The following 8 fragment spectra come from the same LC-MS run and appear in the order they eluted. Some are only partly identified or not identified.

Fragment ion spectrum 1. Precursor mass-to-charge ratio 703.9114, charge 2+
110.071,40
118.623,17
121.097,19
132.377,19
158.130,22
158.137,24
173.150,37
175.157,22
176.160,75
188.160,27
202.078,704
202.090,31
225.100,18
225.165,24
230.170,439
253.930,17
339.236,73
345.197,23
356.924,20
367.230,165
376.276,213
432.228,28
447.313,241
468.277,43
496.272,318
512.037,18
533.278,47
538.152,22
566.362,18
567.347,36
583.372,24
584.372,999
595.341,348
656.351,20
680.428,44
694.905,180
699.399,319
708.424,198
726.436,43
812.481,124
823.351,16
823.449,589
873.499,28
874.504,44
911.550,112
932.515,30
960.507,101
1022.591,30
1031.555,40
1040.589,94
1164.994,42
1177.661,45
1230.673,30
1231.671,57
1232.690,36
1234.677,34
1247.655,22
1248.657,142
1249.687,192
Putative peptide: [TMT6plex]-HEVIN[Deamidated]HAK[TMT6plex]
Match confidence: 99%
Monoisotopic mass: 1405.8083 Da
Error: -0.1 ppm
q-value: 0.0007
Ions assigned: 110.07: Imm-H, 230.17: cleaved tag, 339.24: a1, 367.23: b1, 376.28: y1, 447.31: y2, 468.28: a2, 496.27: b2, 566.36: y3-18, 567.35: a3, 584.37: y3, 595.34: b3, 680.43: a4, 694.91: prec-18(2+), 699.40: y4, 708.42: b4, 812.48: y5, 823.45: b5, 911.55: y6, 932.52: a6, 960.51: b6, 1022.59: y7-18, 1031.56: b7, 1040.59: y7

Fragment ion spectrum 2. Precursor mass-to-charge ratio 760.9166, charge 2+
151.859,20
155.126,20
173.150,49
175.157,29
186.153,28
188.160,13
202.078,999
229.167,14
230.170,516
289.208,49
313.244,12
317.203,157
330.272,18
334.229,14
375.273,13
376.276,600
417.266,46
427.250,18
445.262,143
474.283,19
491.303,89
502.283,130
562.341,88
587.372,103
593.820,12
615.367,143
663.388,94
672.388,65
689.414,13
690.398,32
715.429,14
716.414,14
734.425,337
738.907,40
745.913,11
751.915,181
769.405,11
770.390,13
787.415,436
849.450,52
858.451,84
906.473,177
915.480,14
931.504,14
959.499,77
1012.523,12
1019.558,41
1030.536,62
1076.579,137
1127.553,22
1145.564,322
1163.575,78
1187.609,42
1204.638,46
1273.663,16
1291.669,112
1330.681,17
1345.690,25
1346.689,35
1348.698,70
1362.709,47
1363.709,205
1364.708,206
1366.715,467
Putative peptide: [TMT6plex]-SQGLGDATADK[TMT6plex]
Match confidence: 99%
Monoisotopic mass: 1519.8248 Da
Error: -4.0 ppm
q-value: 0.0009
Ions assigned: 230.17: cleaved tag, 289.21: a1, 317.20: b1, 376.28: y1, 417.27: a2, 427.25: b2-18, 445.26: b2, 474.28: a3, 491.30: y2, 502.28: b3, 562.34: y3, 587.37: a4, 593.82: y10-18(2+), 615.37: b4, 663.39: y4, 672.39: b5, 716.41: y5-18, 734.43: y5, 751.92: prec-18(2+), 769.41: b6-18, 770.39: b6-17, 787.42: b6, 849.45: y6, 858.45: b7, 906.47: y7, 931.50: a8, 959.50: b8, 1012.52: b9-18, 1019.56: y8, 1030.54: b9, 1076.58: y9, 1127.55: b10-18, 1145.56: b10, 1187.61: y10-17, 1204.64: y10

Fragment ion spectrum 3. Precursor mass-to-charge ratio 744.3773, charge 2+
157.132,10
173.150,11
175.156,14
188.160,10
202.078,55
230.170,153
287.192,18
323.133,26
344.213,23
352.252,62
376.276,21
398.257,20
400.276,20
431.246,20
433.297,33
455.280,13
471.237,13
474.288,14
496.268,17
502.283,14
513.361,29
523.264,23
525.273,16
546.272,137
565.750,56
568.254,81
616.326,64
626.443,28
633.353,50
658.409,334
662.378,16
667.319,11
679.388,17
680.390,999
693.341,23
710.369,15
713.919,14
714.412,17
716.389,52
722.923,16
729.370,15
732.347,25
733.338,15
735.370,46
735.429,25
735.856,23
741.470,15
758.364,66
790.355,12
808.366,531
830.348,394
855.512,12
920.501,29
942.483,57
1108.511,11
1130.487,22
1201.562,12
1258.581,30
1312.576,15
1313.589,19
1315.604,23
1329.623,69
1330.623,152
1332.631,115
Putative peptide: [TMT6plex]-GGSDFDPQGK[TMT6plex] and a sodium ion in place of a proton (+21.982 Da), position not fixed by the fragments
Match confidence: 90%
Ions assigned: 230.17: cleaved tag, 287.19: b1, 344.21: b2, 376.28: y1, 431.25: b3, 433.30: y2, 546.27: b4, 658.41: y4, 693.34: b5, 735.37: prec-18(2+), 830.35: b6, 942.48: y6, 1201.56: y9

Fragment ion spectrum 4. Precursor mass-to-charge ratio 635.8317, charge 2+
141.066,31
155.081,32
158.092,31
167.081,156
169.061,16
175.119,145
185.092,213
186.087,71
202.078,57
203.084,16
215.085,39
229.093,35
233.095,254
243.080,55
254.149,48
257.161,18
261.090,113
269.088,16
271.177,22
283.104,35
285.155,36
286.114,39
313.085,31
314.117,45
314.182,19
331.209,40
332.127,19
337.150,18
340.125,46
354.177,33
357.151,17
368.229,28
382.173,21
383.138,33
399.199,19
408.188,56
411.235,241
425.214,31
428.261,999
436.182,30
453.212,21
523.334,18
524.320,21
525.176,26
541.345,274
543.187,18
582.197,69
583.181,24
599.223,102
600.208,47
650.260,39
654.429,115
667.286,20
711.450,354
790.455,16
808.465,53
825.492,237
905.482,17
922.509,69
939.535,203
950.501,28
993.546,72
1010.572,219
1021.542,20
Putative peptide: EMANNGLIPGVR
Match confidence: 99%
Monoisotopic mass: 1269.6500 Da
Error: -0.9 ppm
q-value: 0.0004
From protein: Small ribosomal subunit protein uS14 (rpsN, A0A0N0IVA5)
Ions assigned: 155.08: int PG, 158.09: y1-17, 175.12: y1, 186.09: int AN, 203.08: int MA, 229.09: int NN, 233.10: a2, 243.08: b2-18, 254.15: int PGV, 257.16: y2-17, 261.09: b2, 285.16: int NGL, 286.11: int NNG, 314.12: b3-18, 314.18: y3-17, 331.21: y3, 332.13: b3, 357.15: int ANNG, 399.20: int NNGL, 411.24: y4-17, 428.26: y4, 524.32: y5-17, 541.35: y5, 543.19: b5-17, 599.22: b6-18, 600.21: b6-17, 654.43: y6, 711.45: y7, 808.47: y8-17, 825.49: y8, 922.51: y9-17, 939.54: y9, 993.55: y10-17, 1010.57: y10

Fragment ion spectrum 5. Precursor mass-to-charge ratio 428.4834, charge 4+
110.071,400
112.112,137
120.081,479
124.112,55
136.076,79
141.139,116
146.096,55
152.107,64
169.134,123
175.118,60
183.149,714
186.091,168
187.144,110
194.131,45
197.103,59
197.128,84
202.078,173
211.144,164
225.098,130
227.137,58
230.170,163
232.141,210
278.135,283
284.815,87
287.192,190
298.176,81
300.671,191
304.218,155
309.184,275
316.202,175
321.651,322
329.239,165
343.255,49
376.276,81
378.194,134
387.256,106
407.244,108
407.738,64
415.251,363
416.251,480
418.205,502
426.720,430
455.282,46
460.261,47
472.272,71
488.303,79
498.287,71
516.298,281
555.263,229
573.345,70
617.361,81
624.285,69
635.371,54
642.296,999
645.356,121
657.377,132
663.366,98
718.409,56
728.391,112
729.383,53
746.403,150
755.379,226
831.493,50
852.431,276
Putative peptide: none found

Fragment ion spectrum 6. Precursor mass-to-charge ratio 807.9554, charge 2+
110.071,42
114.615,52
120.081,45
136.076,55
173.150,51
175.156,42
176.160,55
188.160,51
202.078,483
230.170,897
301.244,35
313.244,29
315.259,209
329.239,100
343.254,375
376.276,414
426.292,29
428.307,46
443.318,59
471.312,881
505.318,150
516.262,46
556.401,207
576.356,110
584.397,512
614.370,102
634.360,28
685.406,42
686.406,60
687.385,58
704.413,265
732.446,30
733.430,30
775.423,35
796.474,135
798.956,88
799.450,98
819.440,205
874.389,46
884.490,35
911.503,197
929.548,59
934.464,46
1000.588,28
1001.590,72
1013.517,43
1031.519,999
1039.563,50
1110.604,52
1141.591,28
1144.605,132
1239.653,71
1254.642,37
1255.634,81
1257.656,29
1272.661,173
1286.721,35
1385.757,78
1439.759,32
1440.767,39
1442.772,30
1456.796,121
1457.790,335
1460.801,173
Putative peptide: [TMT6plex]-IQIPDDQAEK[TMT6plex]
Match confidence: 99%
Monoisotopic mass: 1613.9030 Da
Error: -4.2 ppm
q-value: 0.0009
From protein: Acyl carrier protein (acpP, A0A0N0IUJ0)
Ions assigned: 230.17: cleaved tag, 315.26: a1, 343.25: b1, 376.28: y1, 443.32: a2, 471.31: b2, 505.32: y2, 516.26: y7(2+), 556.40: a3, 576.36: y3, 584.40: b3, 686.41: y4-18, 687.39: y4-17, 704.41: y4, 796.47: b5, 798.96: prec-18(2+), 799.45: prec-17(2+), 819.44: y5, 911.50: b6, 934.46: y6, 1013.52: y7-18, 1031.52: y7, 1039.56: b7, 1110.60: b8, 1144.61: y8, 1254.64: y9-18, 1255.63: y9-17, 1272.66: y9

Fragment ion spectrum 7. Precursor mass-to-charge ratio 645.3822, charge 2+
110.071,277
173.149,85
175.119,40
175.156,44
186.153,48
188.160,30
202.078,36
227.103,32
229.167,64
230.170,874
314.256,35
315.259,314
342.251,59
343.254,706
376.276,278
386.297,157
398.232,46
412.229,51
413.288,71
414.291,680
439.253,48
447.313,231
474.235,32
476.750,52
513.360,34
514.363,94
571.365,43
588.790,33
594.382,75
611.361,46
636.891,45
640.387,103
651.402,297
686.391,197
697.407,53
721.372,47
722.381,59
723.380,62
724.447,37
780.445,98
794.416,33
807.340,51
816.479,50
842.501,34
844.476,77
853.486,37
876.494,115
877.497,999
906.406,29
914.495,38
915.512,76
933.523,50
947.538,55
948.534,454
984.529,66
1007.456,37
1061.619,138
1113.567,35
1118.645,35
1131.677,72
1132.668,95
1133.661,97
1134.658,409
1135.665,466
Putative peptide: none found

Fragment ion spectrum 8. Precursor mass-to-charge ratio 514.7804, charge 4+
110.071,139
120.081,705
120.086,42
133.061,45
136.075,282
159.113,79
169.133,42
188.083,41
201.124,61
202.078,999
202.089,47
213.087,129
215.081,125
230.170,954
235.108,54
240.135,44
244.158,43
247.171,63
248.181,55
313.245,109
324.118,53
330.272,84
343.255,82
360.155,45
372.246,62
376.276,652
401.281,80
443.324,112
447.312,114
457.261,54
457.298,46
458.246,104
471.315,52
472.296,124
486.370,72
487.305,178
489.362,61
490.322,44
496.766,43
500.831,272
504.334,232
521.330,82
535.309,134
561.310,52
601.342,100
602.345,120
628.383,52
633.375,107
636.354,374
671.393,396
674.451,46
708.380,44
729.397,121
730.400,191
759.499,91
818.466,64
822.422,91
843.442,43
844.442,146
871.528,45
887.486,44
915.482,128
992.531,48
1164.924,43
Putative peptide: K[TMT6plex]YDLSVEPDFEQK[TMT6plex]
Match confidence: 85%
Other contenders: [TMT6plex]-KYDLSVEPDFEQK[TMT6plex] [5%]
Monoisotopic mass: 2055.0930 Da
Error: -0.3 ppm
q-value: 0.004
Ions assigned (top candidate): 120.08: Imm-F, 136.08: Imm-Y, 230.17: cleaved tag, 244.16: y2-17(2+), 330.27: a1, 360.16: int PDF, 376.28: y1, 487.31: y2-17, 496.77: y6(2+), 504.33: y2, 521.33: b2, 633.38: y3, 636.35: b3, 818.47: b5-18, 992.53: y6

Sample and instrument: organism=Chryseobacterium sp. P567. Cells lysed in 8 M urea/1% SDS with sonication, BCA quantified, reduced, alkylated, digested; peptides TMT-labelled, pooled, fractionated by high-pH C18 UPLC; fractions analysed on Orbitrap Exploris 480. Recorded for this sample: strain: WX1; material: cells; time: 24 h; medium: doxycycline degradation medium. Enzyme used for proteolysis: trypsin. Instrument: Orbitrap Exploris 480 (fragmentation by HCD).